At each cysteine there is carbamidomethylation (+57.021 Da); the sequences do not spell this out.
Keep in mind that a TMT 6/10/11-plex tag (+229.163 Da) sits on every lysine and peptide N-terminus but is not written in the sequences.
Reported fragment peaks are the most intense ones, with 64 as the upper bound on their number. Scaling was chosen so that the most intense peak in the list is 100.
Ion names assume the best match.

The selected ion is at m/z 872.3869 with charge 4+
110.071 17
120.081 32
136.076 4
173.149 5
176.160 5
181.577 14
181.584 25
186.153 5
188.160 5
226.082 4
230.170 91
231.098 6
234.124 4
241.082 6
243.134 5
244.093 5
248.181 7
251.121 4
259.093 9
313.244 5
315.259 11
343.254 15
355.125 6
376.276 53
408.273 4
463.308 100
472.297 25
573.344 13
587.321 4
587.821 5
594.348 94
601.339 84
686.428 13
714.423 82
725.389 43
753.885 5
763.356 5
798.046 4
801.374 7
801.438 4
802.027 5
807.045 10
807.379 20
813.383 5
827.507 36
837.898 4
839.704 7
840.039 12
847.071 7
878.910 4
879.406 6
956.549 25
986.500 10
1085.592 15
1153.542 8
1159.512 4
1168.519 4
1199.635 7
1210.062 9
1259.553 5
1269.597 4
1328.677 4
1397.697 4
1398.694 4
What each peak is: 376.276: y1, 463.308: y2, 594.348: y3, 725.389: y4, 986.500: y6, 343.254: b1, 472.297: b2, 601.339: b3, 714.423: b4, 827.507: b5, 956.549: b6, 1085.592: b7, 1199.635: b8, 1328.677: b9, 878.910: y13-H3PO4^2, 1397.697: b10-H3PO4, 315.259: a1, 573.344: a3, 686.428: a4, 226.082: internal EN-H2O, 231.098: internal TE, 241.082: internal EE-H2O, 243.134: internal EI, 244.093: internal EN, 259.093: internal EE, 110.071: immonium H, 120.081: immonium F, 230.170: intact tag, 879.406: y13-H3PO4^2 iso1, 1398.694: b10-H3PO4 iso1
Leading candidate: LEEIIEENES(ph)HTERT(ph)EGDNFMMSK
Estimated probability: 50%
Alternatives: LEEIIEENES(ph)HT(ph)ERTEGDNFMMSK (45%)
These differ only in where the modification sits.
Protein's organism: Plasmodium falciparum

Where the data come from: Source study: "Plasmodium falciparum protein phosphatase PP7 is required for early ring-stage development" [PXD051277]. The sample was sourced from Plasmodium falciparum 3D7. Experimental condition: strain: 3D7 DiCre PP7-HA:loxP; material: schizonts (saponin-lysed parasite pellet); medium: RPMI 1640 with Albumax II in human erythrocytes; extract: SMOAC phosphopeptide enrichment, basic reversed-phase fractionation; tmt channels: vehicle (DMSO) vs rapamycin-induced PP7 disruption, 5 each; fraction: fraction 4. enzyme=trypsin. Acquisition: HCD on Orbitrap Eclipse.